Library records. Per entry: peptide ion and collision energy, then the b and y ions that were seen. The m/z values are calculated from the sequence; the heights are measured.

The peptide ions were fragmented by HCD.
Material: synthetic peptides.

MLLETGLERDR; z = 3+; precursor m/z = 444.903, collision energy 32
175.119 120 y1
223.627 20 y3(2+)
245.132 90 b2
290.146 10 y2
373.201 30 y6(2+)
423.725 220 y7(2+)
488.246 220 y8(2+)
544.788 999 y9(2+)
601.330 420 y10(2+)
846.443 20 y7

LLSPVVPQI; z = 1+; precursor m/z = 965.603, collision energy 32
227.175 80 b2
260.160 80 y2
314.207 120 b3
357.213 999 y3
411.260 60 b4
456.282 140 y4
510.329 160 b5
609.397 140 b6
652.403 40 y6

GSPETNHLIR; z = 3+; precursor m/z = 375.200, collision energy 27
145.061 266 b2
175.119 283 y1
269.677 117 y4(2+)
288.203 266 y2
326.698 50 y5(2+)
377.222 266 y6(2+)
401.287 333 y3
441.743 333 y7(2+)
490.270 999 y8(2+)
538.346 150 y4
652.389 100 y5
753.437 366 y6
882.479 216 y7

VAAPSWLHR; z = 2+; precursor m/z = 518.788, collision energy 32
171.113 649 b2
175.119 250 y1
242.150 110 b3
312.178 110 y2
349.690 60 y5(2+)
398.217 799 y6(2+)
425.262 130 y3
433.735 210 y7(2+)
611.341 210 y4
698.373 460 y5
795.426 999 y6
866.463 420 y7
937.500 200 y8

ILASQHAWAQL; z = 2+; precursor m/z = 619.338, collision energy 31
132.102 200 y1
227.175 999 b2
260.160 220 y2
298.213 130 b3
331.198 60 y3
454.243 30 b8(2+)
489.761 60 b9(2+)
513.303 30 b5
553.791 30 b10(2+)
650.362 160 b6
721.399 460 b7
725.373 150 y6
853.432 50 y7
907.478 380 b8
940.464 130 y8
978.516 629 b9
1011.501 619 y9
1106.574 110 b10
1124.585 150 y10

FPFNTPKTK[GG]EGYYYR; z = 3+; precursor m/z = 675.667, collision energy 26
175.119 68 y1
245.128 233 b2
338.182 14 y2
392.197 55 b3
501.246 82 y3
506.240 41 b4
546.759 27 y7(2+)
588.314 96 b9(2+)
597.283 68 y8(2+)
607.287 68 b5
652.835 82 b10(2+)
661.330 68 y9(2+)
664.309 110 y4
709.857 520 y10(2+)
721.330 178 y5
760.381 287 y11(2+)
817.402 520 y12(2+)
832.435 41 b7
850.373 110 y6
890.936 999 y13(2+)
925.941 27 b14(2+)
939.463 342 y14(2+)
1092.511 27 y7
1193.559 41 y8
1418.706 41 y10

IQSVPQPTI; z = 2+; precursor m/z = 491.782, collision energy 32
132.102 210 y1
233.150 320 y2
242.150 619 b2
329.182 270 b3
330.202 999 y3
428.250 340 b4
555.314 110 y5
653.362 180 b6
654.382 60 y6